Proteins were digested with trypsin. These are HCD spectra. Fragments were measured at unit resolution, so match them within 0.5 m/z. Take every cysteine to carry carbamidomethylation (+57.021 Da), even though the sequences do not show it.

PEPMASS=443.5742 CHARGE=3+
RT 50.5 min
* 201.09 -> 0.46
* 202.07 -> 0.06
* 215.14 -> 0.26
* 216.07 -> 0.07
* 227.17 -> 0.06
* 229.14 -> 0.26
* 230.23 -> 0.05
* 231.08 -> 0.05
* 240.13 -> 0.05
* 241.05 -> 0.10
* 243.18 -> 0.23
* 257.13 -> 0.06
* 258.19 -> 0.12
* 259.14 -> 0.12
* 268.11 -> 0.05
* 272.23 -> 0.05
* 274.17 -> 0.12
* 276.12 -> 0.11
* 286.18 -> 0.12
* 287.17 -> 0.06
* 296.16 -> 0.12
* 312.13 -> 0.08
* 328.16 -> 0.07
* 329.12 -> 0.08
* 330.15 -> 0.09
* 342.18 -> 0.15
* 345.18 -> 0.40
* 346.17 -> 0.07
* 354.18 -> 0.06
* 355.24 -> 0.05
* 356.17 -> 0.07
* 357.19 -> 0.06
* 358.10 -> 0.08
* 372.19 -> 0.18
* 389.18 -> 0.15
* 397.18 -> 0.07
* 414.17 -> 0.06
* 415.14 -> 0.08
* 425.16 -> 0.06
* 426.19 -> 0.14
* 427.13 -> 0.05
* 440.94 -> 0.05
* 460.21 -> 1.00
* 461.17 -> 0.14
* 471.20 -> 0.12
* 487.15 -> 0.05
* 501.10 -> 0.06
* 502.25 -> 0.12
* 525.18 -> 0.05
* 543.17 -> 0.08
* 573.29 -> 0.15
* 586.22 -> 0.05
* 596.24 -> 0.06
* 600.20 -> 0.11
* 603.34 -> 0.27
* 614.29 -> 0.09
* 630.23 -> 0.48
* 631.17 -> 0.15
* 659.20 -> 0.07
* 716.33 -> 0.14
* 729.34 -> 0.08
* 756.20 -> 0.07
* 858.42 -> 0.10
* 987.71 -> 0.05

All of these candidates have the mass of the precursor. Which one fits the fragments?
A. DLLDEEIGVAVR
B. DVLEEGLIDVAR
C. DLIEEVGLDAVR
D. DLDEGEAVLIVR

Answer: C, DLIEEVGLDAVR. Number of matched b and y ions: 9 for A, 11 for B, 15 for C and 3 for D.

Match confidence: secure
Peak annotations: 201.09 = a2; 229.14 = b2; 257.13 = y2-NH3; 274.17 = y2; 328.16 = y3-NH3; 342.18 = b3; 345.18 = y3; 426.19 = b8-H2O++; 460.21 = y4; 461.17 = y4 isotope; 471.20 = b4; 573.29 = y5; 600.20 = b5; 630.23 = y6; 631.17 = y6 isotope; 729.34 = y7; 756.20 = b7; 858.42 = y8